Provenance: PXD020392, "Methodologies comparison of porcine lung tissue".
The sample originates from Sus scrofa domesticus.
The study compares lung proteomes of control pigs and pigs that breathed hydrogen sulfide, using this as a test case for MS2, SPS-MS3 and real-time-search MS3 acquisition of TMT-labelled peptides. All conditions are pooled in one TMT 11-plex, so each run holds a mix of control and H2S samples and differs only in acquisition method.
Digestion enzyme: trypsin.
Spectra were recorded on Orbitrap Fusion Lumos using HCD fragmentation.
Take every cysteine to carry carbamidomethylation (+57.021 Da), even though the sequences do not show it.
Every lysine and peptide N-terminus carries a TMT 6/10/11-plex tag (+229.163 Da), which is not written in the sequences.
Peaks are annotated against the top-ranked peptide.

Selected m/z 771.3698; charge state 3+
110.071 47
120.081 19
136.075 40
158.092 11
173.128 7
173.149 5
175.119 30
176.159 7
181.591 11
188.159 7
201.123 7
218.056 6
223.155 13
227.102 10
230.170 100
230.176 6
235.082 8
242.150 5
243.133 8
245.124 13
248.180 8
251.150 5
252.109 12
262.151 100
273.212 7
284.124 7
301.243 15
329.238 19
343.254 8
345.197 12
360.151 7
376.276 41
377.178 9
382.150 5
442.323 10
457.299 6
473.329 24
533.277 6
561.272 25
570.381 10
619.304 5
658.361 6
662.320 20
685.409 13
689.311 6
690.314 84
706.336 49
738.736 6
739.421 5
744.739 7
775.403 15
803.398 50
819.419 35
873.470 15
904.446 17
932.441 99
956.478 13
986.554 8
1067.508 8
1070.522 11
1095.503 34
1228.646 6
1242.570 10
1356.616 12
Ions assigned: 230.17 cleaved tag, 262.15 y2, 932.44 b6, 690.31 b4, 803.40 b5, 706.34 y6, 110.07 Imm-H, 136.08 Imm-Y, 819.42 y7, 1095.50 b7, 175.12 y1, 561.27 b3, 662.32 a4, 120.08 Imm-F, 904.45 a6, 775.40 a5, 245.12 y2-NH3, 956.48 y8, 223.16 int(HI-CO), 1356.62 b9, 252.11 int(NH), 345.20 b1, 158.09 y1-NH3, 1070.52 y9, 1242.57 b8, 377.18 y3, 1067.51 a7, 243.13 int(EL), 173.13 int(IS-CO), 360.15 y3-NH3, 201.12 int(IS), 533.28 a3, 689.31 y6-NH3, 251.15 int(HI), 619.30 y5
Interpretation: DSEELEYFNHISIEDSR (confidence 0.99)
Modifications: only the fixed ones
Elemental formula: C97[13C]4H151N24[15N]O37
Theoretical neutral mass: 2311.0807 Da
Precursor error: +3.0 ppm
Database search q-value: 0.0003
Stretches of unproven order: S2-E3, I13-E14